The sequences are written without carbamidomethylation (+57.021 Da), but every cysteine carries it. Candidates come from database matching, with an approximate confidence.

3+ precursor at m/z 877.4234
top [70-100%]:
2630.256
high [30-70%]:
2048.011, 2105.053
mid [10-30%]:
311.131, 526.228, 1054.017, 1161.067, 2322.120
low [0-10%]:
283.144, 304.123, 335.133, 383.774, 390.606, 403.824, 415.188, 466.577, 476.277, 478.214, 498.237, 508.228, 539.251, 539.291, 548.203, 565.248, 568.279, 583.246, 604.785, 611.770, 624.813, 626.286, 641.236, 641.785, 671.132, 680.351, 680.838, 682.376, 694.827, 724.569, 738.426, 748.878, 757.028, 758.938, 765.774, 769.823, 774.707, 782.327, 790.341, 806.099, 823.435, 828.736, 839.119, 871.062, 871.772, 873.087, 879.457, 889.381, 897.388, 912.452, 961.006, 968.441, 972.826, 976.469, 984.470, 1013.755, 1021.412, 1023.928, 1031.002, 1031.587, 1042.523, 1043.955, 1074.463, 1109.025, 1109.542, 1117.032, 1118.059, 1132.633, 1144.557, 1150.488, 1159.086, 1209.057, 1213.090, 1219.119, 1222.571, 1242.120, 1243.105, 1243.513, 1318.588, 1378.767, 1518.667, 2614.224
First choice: FYSQGPGAVGEDLDKGSELLGSFEK (about even)
Precursor neutral mass: 2629.248 Da
Ions assigned: 283.144 a2; 508.228 b4-H2O; 526.228 b4; 565.248 b5-H2O; 583.246 b5; 680.351 y6; 790.341 b8-H2O; 1117.032 y22++; 1242.120 y24++; 2048.011 y20; 2105.053 y21; 2630.256 precursor

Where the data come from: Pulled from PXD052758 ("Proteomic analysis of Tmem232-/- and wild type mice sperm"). The sample originates from Mus musculus. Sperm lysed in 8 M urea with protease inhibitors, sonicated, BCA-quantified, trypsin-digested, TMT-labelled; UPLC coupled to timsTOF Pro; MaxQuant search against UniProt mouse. Recorded for this sample: material: sperm from caudal epididymis; time: 8 weeks old; multiplexed genotypes: Tmem232 knockout and wild type. The peptides come from proteins digested with trypsin. Instrument = timsTOF Pro. Note that fragments of known charge are reported as if singly charged.